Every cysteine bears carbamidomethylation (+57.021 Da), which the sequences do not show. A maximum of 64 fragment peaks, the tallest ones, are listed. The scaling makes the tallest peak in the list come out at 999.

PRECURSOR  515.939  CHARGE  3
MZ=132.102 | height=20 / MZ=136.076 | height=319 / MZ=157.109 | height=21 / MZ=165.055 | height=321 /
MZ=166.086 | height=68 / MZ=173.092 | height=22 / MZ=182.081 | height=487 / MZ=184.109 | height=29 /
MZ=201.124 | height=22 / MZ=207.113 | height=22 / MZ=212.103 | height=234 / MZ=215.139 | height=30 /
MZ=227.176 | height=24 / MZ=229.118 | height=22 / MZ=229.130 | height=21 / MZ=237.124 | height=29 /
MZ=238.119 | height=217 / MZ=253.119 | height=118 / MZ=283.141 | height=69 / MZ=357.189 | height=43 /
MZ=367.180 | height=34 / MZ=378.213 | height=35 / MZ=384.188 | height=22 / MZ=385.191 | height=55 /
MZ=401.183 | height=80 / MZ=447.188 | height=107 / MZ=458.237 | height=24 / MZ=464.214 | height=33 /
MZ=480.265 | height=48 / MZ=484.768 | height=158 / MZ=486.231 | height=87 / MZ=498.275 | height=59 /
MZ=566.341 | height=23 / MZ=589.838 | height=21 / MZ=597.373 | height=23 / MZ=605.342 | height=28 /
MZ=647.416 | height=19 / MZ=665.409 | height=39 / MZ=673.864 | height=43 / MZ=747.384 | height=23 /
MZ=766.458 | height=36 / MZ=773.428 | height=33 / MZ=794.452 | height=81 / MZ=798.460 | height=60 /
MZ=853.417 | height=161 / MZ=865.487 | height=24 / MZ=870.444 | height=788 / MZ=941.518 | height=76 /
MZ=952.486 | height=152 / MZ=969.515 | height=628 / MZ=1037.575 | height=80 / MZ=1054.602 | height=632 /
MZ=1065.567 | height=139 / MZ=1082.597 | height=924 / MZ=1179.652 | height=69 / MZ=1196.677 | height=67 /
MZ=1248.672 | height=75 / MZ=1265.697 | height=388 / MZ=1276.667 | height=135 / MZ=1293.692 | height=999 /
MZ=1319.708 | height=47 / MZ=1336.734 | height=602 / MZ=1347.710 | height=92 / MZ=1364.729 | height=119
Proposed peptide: RAEELRDVIPNAY
Match probability: 99%
Intensity explained: 79%; Bonds covered: 9 of 12; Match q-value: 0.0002; Protein: Bifunctional L-3-cyanoalanine synthase/cysteine synthase (cysl-2, O45679); Residues: 132-144; Organism: Caenorhabditis elegans; Neutral mass: 1544.795 Da; Order taken from the database: R1-E3, L5-R6
Explained peaks:
MZ=132.102 | height=20 | ion=n/a / MZ=136.076 | height=319 | ion=Imm-Y / MZ=157.109 | height=21 | ion=n/a / MZ=165.055 | height=321 | ion=n/a /
MZ=166.086 | height=68 | ion=n/a / MZ=173.092 | height=22 | ion=n/a / MZ=182.081 | height=487 | ion=y1+ / MZ=184.109 | height=29 | ion=int(PN-CO) /
MZ=201.124 | height=22 | ion=n/a / MZ=207.113 | height=22 | ion=n/a / MZ=212.103 | height=234 | ion=int(PN) / MZ=215.139 | height=30 | ion=n/a /
MZ=227.176 | height=24 | ion=n/a / MZ=229.118 | height=22 | ion=n/a / MZ=229.130 | height=21 | ion=n/a / MZ=237.124 | height=29 | ion=n/a /
MZ=238.119 | height=217 | ion=n/a / MZ=253.119 | height=118 | ion=y2+ / MZ=283.141 | height=69 | ion=int(PNA) / MZ=357.189 | height=43 | ion=b3+ /
MZ=367.180 | height=34 | ion=n/a / MZ=378.213 | height=35 | ion=b6++ / MZ=384.188 | height=22 | ion=n/a / MZ=385.191 | height=55 | ion=n/a /
MZ=401.183 | height=80 | ion=n/a / MZ=447.188 | height=107 | ion=y4-NH3+ / MZ=458.237 | height=24 | ion=a4+ / MZ=464.214 | height=33 | ion=y4+ /
MZ=480.265 | height=48 | ion=n/a / MZ=484.768 | height=158 | ion=n/a / MZ=486.231 | height=87 | ion=b4+ / MZ=498.275 | height=59 | ion=n/a /
MZ=566.341 | height=23 | ion=n/a / MZ=589.838 | height=21 | ion=n/a / MZ=597.373 | height=23 | ion=n/a / MZ=605.342 | height=28 | ion=n/a /
MZ=647.416 | height=19 | ion=n/a / MZ=665.409 | height=39 | ion=n/a / MZ=673.864 | height=43 | ion=b12-H2O++ / MZ=747.384 | height=23 | ion=n/a /
MZ=766.458 | height=36 | ion=n/a / MZ=773.428 | height=33 | ion=n/a / MZ=794.452 | height=81 | ion=n/a / MZ=798.460 | height=60 | ion=n/a /
MZ=853.417 | height=161 | ion=b7-NH3+ / MZ=865.487 | height=24 | ion=n/a / MZ=870.444 | height=788 | ion=b7+ / MZ=941.518 | height=76 | ion=a8+ /
MZ=952.486 | height=152 | ion=b8-NH3+ / MZ=969.515 | height=628 | ion=b8+ / MZ=1037.575 | height=80 | ion=n/a / MZ=1054.602 | height=632 | ion=a9+ /
MZ=1065.567 | height=139 | ion=b9-NH3+ / MZ=1082.597 | height=924 | ion=b9+ / MZ=1179.652 | height=69 | ion=b10+ / MZ=1196.677 | height=67 | ion=n/a /
MZ=1248.672 | height=75 | ion=n/a / MZ=1265.697 | height=388 | ion=a11+ / MZ=1276.667 | height=135 | ion=b11-NH3+ / MZ=1293.692 | height=999 | ion=b11+ /
MZ=1319.708 | height=47 | ion=n/a / MZ=1336.734 | height=602 | ion=a12+ / MZ=1347.710 | height=92 | ion=b12-NH3+ / MZ=1364.729 | height=119 | ion=b12+

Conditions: This one is from Caenorhabditis elegans. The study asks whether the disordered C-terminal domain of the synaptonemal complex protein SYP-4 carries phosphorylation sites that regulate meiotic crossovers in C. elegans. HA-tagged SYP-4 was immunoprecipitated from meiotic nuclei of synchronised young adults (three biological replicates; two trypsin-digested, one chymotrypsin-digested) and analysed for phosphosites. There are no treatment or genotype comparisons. Conditions of this sample: strain: syp-4::ha(ie29); gfp::cosa-1(meIs8); genotype: HA-tagged SYP-4, GFP-tagged COSA-1; material: meiotic nuclei from germline; time: young adult (48 hours after L1); medium: peptone-enriched nematode growth medium with E. coli OP50; treatment: bait: anti-HA antibody (SYP-4::HA); extract: anti-HA immunoprecipitation, in-gel digestion. Proteolytic enzyme: chymotrypsin.